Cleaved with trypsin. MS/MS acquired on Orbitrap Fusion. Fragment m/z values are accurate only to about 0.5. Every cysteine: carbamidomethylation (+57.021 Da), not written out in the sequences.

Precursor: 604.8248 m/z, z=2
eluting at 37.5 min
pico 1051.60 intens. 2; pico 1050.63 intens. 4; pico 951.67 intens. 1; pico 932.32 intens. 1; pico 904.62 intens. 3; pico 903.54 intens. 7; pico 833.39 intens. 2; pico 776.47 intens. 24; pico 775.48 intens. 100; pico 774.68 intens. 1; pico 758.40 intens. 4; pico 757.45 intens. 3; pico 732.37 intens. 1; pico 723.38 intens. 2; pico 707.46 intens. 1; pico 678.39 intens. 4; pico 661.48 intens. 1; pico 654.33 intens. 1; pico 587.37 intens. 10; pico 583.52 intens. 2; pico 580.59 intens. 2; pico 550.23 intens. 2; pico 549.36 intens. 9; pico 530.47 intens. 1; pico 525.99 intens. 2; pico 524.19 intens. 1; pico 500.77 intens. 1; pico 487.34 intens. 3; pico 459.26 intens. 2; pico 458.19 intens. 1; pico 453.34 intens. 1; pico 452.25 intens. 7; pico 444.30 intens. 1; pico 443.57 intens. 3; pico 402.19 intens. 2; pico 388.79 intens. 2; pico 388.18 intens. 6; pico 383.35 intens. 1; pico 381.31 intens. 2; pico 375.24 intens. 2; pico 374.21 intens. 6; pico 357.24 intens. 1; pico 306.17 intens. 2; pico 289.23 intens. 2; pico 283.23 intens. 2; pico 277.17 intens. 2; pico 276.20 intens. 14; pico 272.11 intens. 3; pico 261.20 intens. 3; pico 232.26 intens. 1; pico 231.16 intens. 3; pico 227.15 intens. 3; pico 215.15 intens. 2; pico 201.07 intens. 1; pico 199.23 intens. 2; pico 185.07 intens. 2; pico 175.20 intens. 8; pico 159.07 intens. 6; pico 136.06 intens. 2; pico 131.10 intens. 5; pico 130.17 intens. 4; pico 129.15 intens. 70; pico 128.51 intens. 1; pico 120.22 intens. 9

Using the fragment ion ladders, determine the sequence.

Precursor neutral mass is 1207.635 Da (m/z 604.8248, charge state 2+).

From the C-terminus, the y series, with water plus one proton (19.018) as its origin:
y1 175.20: +156.18 = R
y3 402.19: +226.99 = a gap (could be A + R, or K/Q + V, or L/I + N, in either order)
y4 549.36: +147.17 = F
y5 678.39: +129.03 = E
y6 775.48: +97.09 = P
y8 1050.63: +275.15 = a gap (could be C(+57.02) + D, or F + K/Q, or K/Q + M(+15.99), in either order)
Last y ion to MH+: 158.01 = a gap (could be A + S, or G + T, in either order)

From a start of one proton (1.007), the b ions read from the N-terminal end:
b2 159.07: +158.06 = a gap (could be A + S, or G + T, in either order)
b3 306.17: +147.10 = F

b 306.17 plus y 775.48 differs from the neutral mass plus two protons by 128.00 = K/Q

The steps fix [158.06]F(K/Q)PEF[226.99]R, where a mass stands for residues that they leave open.

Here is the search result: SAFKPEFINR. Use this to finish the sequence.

SA weighs 158.069, for the gap of 158.06.
IN weighs 227.127, for the gap of 226.99.
Whole peptide: calculated 1207.635 Da, measured 1207.635.

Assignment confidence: 0.99
Peaks accounted for: [(775.48, "y(6)"), (776.47, "y(6) 13C"), (549.36, "y(4)"), (120.22, "immonium F"), (175.20, "y(1)"), (159.07, "b(2)"), (388.18, "y(6)(2+)"), (131.10, "a(2)"), (1050.63, "y(8)"), (758.40, "y(6)-17"), (678.39, "y(5)"), (757.45, "y(6)-18"), (272.11, "y(2)-17"), (550.23, "y(4) 13C"), (402.19, "y(3)"), (525.99, "y(8)(2+)"), (306.17, "b(3)"), (1051.60, "y(8) 13C")]